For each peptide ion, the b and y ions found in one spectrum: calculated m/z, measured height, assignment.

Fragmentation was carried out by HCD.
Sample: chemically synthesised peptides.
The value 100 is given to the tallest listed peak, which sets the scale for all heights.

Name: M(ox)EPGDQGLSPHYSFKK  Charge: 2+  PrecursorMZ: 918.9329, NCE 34
<peaks>
[147.113,18] "y1"
[275.208,27] "y2"
[277.085,26] "b2"
[509.308,24] "y4"
[672.372,28] "y5"
[780.894,89] "y14²⁺"
[809.430,14] "y6"
[906.483,100] "y7"
[993.515,48] "y8"
[1106.599,14] "y9"
[1163.621,56] "y10"
[1291.679,20] "y11"
[1463.728,15] "y13"
[1560.781,44] "y14"
</peaks>

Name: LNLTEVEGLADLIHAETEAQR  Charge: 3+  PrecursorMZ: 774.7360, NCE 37
<peaks>
[175.119,14] "y1"
[228.134,100] "b2"
[303.178,3] "y2"
[341.218,12] "b3"
[374.215,15] "y3"
[442.266,8] "b4"
[471.225,29] "y8²⁺"
[503.257,6] "y4"
[527.767,6] "y9²⁺"
[571.309,6] "b5"
[584.309,4] "y10²⁺"
[604.305,19] "y5"
[641.823,5] "y11²⁺"
[670.377,1] "b6"
[677.341,10] "y12²⁺"
[733.348,23] "y6"
[733.884,2] "y13²⁺"
[762.394,13] "y14²⁺"
[804.385,55] "y7"
[826.916,12] "y15²⁺"
[876.450,8] "y16²⁺"
[910.475,2] "b17²⁺"
[940.971,4] "y17²⁺"
[941.444,95] "y8"
[991.495,4] "y18²⁺"
[1048.037,1] "y19²⁺"
[1054.528,35] "y9"
[1167.612,18] "y10"
[1282.639,17] "y11"
[1353.676,22] "y12"
[1466.760,3] "y13"
[1523.781,11] "y14"
[1652.824,5] "y15"
[1751.892,1] "y16"
</peaks>

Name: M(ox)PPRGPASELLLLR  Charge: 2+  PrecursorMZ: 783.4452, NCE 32
<peaks>
[175.119,100] "y1"
[470.221,11] "b9²⁺"
[526.763,35] "b10²⁺"
[583.305,17] "b11²⁺"
[627.455,24] "y5"
[661.401,13] "y12²⁺"
[709.928,29] "y13²⁺"
[939.435,25] "b9"
[1011.620,14] "y9"
[1052.519,13] "b10"
[1068.641,45] "y10"
[1165.603,25] "b11"
[1278.688,16] "b12"
[1391.771,25] "b13"
</peaks>

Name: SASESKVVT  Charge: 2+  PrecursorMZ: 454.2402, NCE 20
<peaks>
[120.066,56] "y1"
[159.076,69] "b2"
[219.134,15] "y2"
[246.108,11] "b3"
[345.177,5] "b7²⁺"
[375.151,5] "b4"
[375.206,29] "y7²⁺"
[394.711,13] "b8²⁺"
[410.724,4] "y8²⁺"
[446.297,3] "y4"
[533.329,26] "y5"
[590.278,9] "b6"
[662.372,15] "y6"
[689.346,58] "b7"
[749.404,100] "y7"
[788.415,71] "b8"
[820.441,2] "y8"
</peaks>

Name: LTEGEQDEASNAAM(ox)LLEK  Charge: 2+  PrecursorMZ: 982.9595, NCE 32
<peaks>
[147.113,26] "y1"
[215.139,33] "b2"
[276.155,41] "y2"
[344.182,3] "b3"
[389.239,54] "y3"
[401.203,16] "b4"
[502.324,53] "y4"
[530.246,15] "b5"
[649.359,42] "y5"
[658.304,5] "b6"
[720.396,52] "y6"
[773.331,13] "b7"
[791.433,40] "y7"
[902.374,11] "b8"
[905.476,36] "y8"
[992.508,100] "y9"
[1063.545,80] "y10"
[1192.588,48] "y11"
[1245.523,3] "b12"
[1307.615,69] "y12"
[1435.673,37] "y13"
[1564.716,4] "y14"
</peaks>

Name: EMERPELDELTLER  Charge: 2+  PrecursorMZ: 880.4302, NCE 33
<peaks>
[175.119,100] "y1"
[261.090,12] "b2"
[546.234,35] "b4"
[631.377,27] "y5"
[672.311,13] "b11²⁺"
[685.867,43] "y11²⁺"
[760.420,60] "y6"
[815.909,47] "y13²⁺"
[875.447,17] "y7"
[988.531,17] "y8"
[1000.440,49] "b8"
[1129.483,37] "b9"
[1214.626,97] "y10"
[1343.615,18] "b11"
[1585.741,21] "b13"
</peaks>

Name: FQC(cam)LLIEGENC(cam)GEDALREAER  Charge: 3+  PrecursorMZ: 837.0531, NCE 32
<peaks>
[175.119,47] "y1"
[276.134,80] "b2"
[375.199,16] "y3"
[422.735,16] "y7²⁺"
[436.165,48] "b3"
[504.241,12] "y4"
[549.249,15] "b4"
[573.281,8] "y10²⁺"
[710.318,27] "y12²⁺"
[803.350,59] "y14²⁺"
[844.464,25] "y7"
[867.871,100] "y15²⁺"
[924.413,84] "y16²⁺"
[980.955,76] "y17²⁺"
[1037.497,28] "y18²⁺"
</peaks>

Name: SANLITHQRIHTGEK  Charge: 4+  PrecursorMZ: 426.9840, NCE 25
<peaks>
[147.113,5] "y1"
[159.076,32] "b2"
[273.119,5] "b3"
[276.155,1] "y2"
[333.177,1] "y3"
[369.200,3] "y9³⁺"
[369.201,3] "b7²⁺"
[386.203,2] "b4"
[402.883,8] "y10³⁺"
[420.738,2] "y7²⁺"
[434.225,4] "y4"
[440.577,23] "y11³⁺"
[478.272,32] "y12³⁺"
[484.767,7] "y8²⁺"
[511.281,8] "b9²⁺"
[516.286,100] "y13³⁺"
[520.274,8] "b14³⁺"
[539.966,29] "y14³⁺"
[553.297,17] "y9²⁺"
[571.283,2] "y5"
[603.821,61] "y10²⁺"
[636.352,1] "b11²⁺"
[660.363,84] "y11²⁺"
[716.905,12] "y12²⁺"
[773.926,1] "y13²⁺"
[779.908,2] "b14²⁺"
[968.527,1] "y8"
</peaks>